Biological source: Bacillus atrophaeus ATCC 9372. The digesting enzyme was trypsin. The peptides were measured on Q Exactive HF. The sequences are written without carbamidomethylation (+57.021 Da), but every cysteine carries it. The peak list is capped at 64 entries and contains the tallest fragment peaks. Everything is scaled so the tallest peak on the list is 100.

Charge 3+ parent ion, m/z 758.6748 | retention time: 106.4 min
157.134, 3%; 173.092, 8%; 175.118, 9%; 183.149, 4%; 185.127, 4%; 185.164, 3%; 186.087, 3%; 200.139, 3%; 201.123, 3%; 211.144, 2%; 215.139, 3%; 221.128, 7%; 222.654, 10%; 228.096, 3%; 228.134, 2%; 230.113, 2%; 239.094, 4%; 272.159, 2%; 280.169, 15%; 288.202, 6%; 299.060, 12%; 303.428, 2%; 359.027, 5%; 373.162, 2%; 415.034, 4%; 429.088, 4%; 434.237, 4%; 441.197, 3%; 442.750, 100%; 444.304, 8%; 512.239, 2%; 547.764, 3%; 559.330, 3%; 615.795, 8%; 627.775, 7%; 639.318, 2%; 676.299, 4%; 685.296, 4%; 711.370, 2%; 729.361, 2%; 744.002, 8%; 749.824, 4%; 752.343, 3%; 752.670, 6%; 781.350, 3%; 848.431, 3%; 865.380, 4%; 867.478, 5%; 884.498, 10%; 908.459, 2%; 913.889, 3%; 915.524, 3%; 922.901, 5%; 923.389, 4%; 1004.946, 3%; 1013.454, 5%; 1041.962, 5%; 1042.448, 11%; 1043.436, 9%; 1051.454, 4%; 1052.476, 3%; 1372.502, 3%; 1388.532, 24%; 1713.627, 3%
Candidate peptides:
1) TAGSLDNVFDCADPLDDRLR + an aluminium ion in place of three protons (+23.958 Da) (site open) (prob. 0.90)
From protein: Acyl-CoA dehydrogenase (BATR1942_02810, A0ABM5LUK9)
Protein positions: 322-341
Neutral mass: 2273.003 Da
Peak annotations: 173.09 is b2; 175.12 is y1; 183.15 is internal-PL-CO; 201.12 is internal-SL; 211.14 is internal-PL; 222.65 is y3++; 230.11 is b3; 280.17 is y4++; 288.20 is y2; 434.24 is y7-NH3++; 441.20 is internal-PLDD; 442.75 is y7++; 444.30 is y3; 512.24 is y8++; 547.76 is y9++; 559.33 is y4; 627.78 is y10++; 685.30 is y11++; 749.82 is y12-H2O++; 752.67 is parent-H2O+++; 865.38 is y14++; 867.48 is y7-NH3; 884.50 is y7; 913.89 is y15-H2O++; 922.90 is y15++; 1042.45 is y18-H2O++; 1051.45 is y18++; 1372.50 is b13-H2O